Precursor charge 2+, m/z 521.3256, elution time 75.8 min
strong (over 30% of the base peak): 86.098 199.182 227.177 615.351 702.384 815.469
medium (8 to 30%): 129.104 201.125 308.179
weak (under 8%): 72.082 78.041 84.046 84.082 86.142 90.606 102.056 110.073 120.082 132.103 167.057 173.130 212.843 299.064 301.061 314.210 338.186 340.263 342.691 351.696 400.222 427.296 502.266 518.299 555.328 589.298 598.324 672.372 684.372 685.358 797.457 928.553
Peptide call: LILSPTREL
Match probability: 70%
Next best: LIISPTREL, 25%
Mass alone cannot separate the I and L versions.
Neutral mass: 1040.637 Da
Annotation (first sequence): 132.103 [y1] | 518.299 [y4] | 615.351 [y5] | 308.179 [y5²⁺] | 702.384 [y6] | 351.696 [y6²⁺] | 815.469 [y7] | 928.553 [y8] | 227.177 [b2] | 340.263 [b3] | 427.296 [b4] | 400.222 [y3-NH3] | 598.324 [y5-NH3] | 684.372 [y6-H2O] | 685.358 [y6-NH3] | 342.691 [y6-H2O²⁺] | 797.457 [y7-H2O] | 199.182 [a2] | 173.130 [internal LS-CO] | 201.125 [internal LS] | 314.210 [internal ILS] | 84.046 [immonium E-H2O] | 86.098 [immonium L/I] | 102.056 [immonium E]

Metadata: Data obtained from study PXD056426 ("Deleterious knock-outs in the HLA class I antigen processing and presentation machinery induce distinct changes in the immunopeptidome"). Organism(s): Homo sapiens. Sample conditions: strain: HAP1; material: cultured cells; extract: HLA class I immunopeptides (W6/32 immunoprecipitation). No protease digestion was performed before the peptides were measured. Spectra were recorded on Q Exactive HF using HCD fragmentation.